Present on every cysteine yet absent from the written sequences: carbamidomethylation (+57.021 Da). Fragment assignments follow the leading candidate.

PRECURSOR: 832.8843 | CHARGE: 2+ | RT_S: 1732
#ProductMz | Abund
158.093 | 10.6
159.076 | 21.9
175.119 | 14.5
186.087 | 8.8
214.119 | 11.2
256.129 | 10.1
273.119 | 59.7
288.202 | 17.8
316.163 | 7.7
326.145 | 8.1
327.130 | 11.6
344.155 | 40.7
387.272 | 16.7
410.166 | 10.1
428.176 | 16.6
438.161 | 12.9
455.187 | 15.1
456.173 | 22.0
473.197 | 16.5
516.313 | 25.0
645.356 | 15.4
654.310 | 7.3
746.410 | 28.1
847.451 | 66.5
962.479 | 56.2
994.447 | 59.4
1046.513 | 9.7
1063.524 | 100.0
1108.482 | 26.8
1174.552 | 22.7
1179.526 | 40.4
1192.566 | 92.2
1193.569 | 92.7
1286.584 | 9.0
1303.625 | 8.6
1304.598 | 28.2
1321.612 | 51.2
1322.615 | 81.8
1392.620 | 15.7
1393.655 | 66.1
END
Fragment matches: 158.093 [y(1)-NH3], 159.076 [b(2)], 175.119 [y(1)], 186.087 [int. NA], 273.119 [b(3)], 288.202 [y(2)], 316.163 [a(4)], 326.145 [b(4)-H2O], 327.130 [b(4)-NH3], 344.155 [b(4)], 387.272 [y(3)], 455.187 [b(5)-H2O], 456.173 [b(5)-NH3], 473.197 [b(5)], 516.313 [y(4)], 645.356 [y(5)], 746.410 [y(6)], 847.451 [y(7)], 962.479 [y(8)], 1063.524 [y(9)], 1174.552 [y(10)-H2O], 1192.566 [y(10)], 1193.569 [y(10) isotope], 1321.612 [y(11)], 1322.615 [y(11) isotope]
Rank 1: TGNAEETDTTEEVLR, 99%
Elemental formula: C66H109N19O31
Intensity explained: 73%
Bond coverage: 13 of 14
Species: Sordaria macrospora
Measured neutral mass: 1663.754 Da
Stretches of unproven order: T1-G2
Looks chimeric with: SSVNVANPDQYGDATK [z=2] - 654.310 [y(6)], 994.447 [y(9)], 1108.482 [y(10)], 1179.526 [y(11)]

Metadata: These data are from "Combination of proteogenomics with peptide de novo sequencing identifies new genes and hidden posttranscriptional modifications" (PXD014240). The sample material stems from Sordaria macrospora. Sample details: strain: R19027 (wild type); genotype: wild type; genome: PRJNA391581; material: mycelium; time: 7 days; medium: BMM liquid medium; method: trypsin digestion, pH 8. Enzyme used for proteolysis: trypsin.